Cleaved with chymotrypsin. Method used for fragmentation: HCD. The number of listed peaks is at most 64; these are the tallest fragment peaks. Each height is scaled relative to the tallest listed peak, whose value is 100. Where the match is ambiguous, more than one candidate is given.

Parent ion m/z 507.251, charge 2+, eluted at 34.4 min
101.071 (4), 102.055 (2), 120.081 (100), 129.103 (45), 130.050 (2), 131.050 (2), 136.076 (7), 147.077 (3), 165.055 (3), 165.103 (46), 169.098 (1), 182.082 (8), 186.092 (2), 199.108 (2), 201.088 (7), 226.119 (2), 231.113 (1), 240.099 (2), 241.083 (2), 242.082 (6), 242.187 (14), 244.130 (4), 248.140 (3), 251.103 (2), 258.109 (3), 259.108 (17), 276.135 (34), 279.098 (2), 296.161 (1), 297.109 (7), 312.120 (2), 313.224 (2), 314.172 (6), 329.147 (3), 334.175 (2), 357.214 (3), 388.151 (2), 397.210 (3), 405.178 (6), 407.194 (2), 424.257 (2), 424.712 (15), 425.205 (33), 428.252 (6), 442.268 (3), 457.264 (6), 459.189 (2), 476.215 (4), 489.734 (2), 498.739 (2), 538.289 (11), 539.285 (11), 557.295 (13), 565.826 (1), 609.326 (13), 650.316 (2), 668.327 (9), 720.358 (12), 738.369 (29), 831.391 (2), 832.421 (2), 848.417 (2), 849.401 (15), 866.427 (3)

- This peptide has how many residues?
  A total of 8 residues.

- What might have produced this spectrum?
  {"FQEALKDY": "confident"}

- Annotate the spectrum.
  - 101.071: Q immonium
- 102.055: E immonium
- 120.081: F immonium
- 136.076: Y immonium
- 182.082: y1
- 201.088: int EA
- 240.099: int QE-18
- 242.187: int LK
- 244.130: int KD
- 248.140: a2
- 258.109: int QE
- 259.108: b2-17
- 276.135: b2
- 279.098: y2-18
- 296.161: y5-18^2+
- 297.109: y2
- 313.224: int ALK
- 314.172: int EAL
- 329.147: int QEA
- 357.214: int LKD
- 388.151: b3-17
- 405.178: b3
- 407.194: y3-18
- 424.712: y7-18^2+
- 425.205: y3
- 428.252: int ALKD
- 442.268: int EALK
- 459.189: b4-17
- 476.215: b4
- 498.739: p-17^2+
- 538.289: y4
- 609.326: y5
- 720.358: y6-18
- 738.369: y6
- 832.421: b7
- 848.417: y7-18
- 849.401: y7-17
- 866.427: y7

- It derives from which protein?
  Beta-1,4-galactosyltransferase 1 (B4GALT1, P15291), residues 232 to 239.

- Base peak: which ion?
  The signal at m/z 120.081 corresponds to F immonium, namely the immonium ion of phenylalanine.